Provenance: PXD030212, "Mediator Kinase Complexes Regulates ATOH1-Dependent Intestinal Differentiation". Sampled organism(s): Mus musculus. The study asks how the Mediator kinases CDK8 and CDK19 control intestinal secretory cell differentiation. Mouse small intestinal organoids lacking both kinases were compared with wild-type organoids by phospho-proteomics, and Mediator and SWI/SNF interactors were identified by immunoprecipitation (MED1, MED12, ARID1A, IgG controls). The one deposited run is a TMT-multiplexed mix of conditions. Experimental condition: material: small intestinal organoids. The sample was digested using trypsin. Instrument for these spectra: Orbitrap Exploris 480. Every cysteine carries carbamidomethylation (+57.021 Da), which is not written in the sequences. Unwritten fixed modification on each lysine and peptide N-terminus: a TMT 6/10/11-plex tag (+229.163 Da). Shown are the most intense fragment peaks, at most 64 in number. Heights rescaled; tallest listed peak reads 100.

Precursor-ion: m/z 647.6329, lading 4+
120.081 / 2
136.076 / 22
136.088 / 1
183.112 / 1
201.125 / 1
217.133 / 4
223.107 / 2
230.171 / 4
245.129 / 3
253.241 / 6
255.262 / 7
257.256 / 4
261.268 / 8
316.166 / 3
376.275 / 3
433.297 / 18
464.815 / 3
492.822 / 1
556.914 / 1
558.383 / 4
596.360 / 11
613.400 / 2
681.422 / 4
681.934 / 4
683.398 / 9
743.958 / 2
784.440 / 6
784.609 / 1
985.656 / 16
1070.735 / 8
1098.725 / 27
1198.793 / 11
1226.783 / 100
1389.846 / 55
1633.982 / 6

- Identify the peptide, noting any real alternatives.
  1. KVLEGLQYPFAVTSYGK: 0.99

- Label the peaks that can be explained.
  120.081 immonium F
136.076 immonium Y
183.112 VT-18 internal
201.125 VT internal
217.133 PF-28 internal
230.171 whole tag
245.129 PF internal
316.166 PFA internal
376.275 y1
433.297 y2
464.815 b4^2
596.360 y3
683.398 y4
743.958 b9^2
784.440 y5
985.656 b5
1070.735 a6
1098.725 b6
1198.793 a7
1226.783 b7
1389.846 b8
1633.982 b10

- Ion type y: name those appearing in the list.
  y1, y2, y3, y4 and y5.

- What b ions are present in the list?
  b4, b5, b6, b7, b8, b9 and b10.

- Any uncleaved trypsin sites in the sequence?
  1 found, after K1.